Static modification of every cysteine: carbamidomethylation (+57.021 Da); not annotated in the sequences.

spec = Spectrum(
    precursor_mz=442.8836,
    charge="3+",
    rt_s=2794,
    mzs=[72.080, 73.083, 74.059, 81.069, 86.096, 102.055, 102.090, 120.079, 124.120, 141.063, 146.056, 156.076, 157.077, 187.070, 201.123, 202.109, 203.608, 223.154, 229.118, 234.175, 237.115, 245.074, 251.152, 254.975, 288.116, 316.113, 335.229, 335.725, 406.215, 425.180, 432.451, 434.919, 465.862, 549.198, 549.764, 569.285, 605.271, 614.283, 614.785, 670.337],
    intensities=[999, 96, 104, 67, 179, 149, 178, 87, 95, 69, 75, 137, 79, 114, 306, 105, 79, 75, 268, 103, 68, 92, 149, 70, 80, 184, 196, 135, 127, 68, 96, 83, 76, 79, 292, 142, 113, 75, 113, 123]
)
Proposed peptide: VEADELTYHLH
Est. probability: 99%
Modified residues: none
Calculated monoisotopic mass: 1325.6252 Da
Precursor error: +2.9 ppm
Protein match: Metal-dependent carboxypeptidase (HFX_0384, I3R1L0)
Protein's organism: Haloferax mediterranei
Neutral mass: 1325.629 Da
Peptide ends: one end was not made by the enzyme
Residues the ladder does not order: A3-L6, H9-L10
Identified fragments: immonium V = 72.080, a2 = 201.123, y9(2+) = 549.764, b2 = 229.118, internal EAD = 316.113, immonium L/I = 86.096, y2-H2O = 251.152, immonium E = 102.055, y4 = 569.285, y1 = 156.076, y3 = 406.215, y5 = 670.337, internal AD = 187.070, y10-H2O(2+) = 605.271, immonium T = 74.059, immonium V iso1 = 73.083, internal DE = 245.074, y10(2+) = 614.283

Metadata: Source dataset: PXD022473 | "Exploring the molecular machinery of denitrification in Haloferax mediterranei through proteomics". Species: Haloferax mediterranei ATCC 33500. The sample: strain: R-4 (ATCC 33500); material: membrane fraction (detergent micelles); genotype: wild type; treatment: anaerobic with 50 mM nitrate (denitrifying); time: 6 days anaerobic incubation; medium: 20% salt water with 0.5% yeast extract; extract: Triton X-100 solubilised membrane proteins; method: reversed-phase peptide LC, positive ESI QTOF, Auto MS/MS. Enzyme: trypsin. Fragmentation technique: CID.